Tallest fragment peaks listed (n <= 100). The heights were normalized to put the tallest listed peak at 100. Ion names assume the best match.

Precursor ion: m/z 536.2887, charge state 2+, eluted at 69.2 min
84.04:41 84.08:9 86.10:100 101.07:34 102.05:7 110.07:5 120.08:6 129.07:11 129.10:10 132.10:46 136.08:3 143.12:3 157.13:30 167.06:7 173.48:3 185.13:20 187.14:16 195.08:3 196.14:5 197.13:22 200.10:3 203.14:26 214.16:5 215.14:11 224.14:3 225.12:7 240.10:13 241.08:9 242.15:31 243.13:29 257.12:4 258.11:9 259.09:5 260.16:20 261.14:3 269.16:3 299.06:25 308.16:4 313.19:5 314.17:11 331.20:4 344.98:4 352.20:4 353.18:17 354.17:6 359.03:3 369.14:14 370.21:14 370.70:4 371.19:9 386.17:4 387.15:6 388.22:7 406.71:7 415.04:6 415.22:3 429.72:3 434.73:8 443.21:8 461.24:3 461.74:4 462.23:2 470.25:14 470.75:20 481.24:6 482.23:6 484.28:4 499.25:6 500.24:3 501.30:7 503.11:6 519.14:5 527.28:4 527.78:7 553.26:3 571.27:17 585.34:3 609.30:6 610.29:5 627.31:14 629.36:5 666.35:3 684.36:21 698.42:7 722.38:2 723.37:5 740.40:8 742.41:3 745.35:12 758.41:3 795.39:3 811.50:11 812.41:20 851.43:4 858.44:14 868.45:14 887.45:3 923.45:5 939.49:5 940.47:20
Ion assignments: 84.04: imm. E-H2O, 86.10: imm. L/I, 101.07: imm. Q, 102.05: imm. E, 132.10: y1, 157.13: a2, 185.13: b2, 242.15: y2-H2O, 243.13: y2-NH3, 260.16: y2, 314.17: b3, 369.14: int(EEQ-H2O), 370.21: y3-H2O, 371.19: y3-NH3, 387.15: int(EEQ), 388.22: y3, 443.21: b4, 484.28: y4-NH3, 499.25: int(EQLQ), 501.30: y4, 527.28: prec-H2O++, 527.78: prec-NH3++, 553.26: b5-H2O, 571.27: b5, 629.36: y5, 666.35: b6-H2O, 684.36: b6, 740.40: y6-H2O, 758.41: y6, 795.39: b7-NH3, 812.41: b7, 887.45: y7, 923.45: b8-NH3, 940.47: b8
Call: ALEEQLQQI (99%)
Molecular formula: C46H78N12O17
Calculated mass: 1070.5608 Da
Explained intensity: 54%
Bond coverage: 7 of 8
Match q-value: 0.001
From protein: Keratin, type I cytoskeletal 10 (KRT10, P13645)
Organism: Homo sapiens
Observed mass: 1070.563 Da
Order not shown by the fragments: A1-L2

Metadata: Organism of origin: Homo sapiens. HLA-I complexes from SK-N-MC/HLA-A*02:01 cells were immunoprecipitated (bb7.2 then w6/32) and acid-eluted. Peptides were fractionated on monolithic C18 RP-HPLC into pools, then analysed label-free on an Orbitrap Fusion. Sample details: run type: fraction series; strain: SK-N-MC expressing HLA-A*02:01; material: cells; health: Ewing sarcoma; treatment: interferon gamma; dose: 100 IU/mL; time: 24 h; extract: HLA class I peptides (bb7.2 immunoprecipitation); fraction: 9. Data were acquired on peptides that had not been treated with a protease. For these measurements the instrument was Orbitrap Fusion and fragmentation was done by HCD.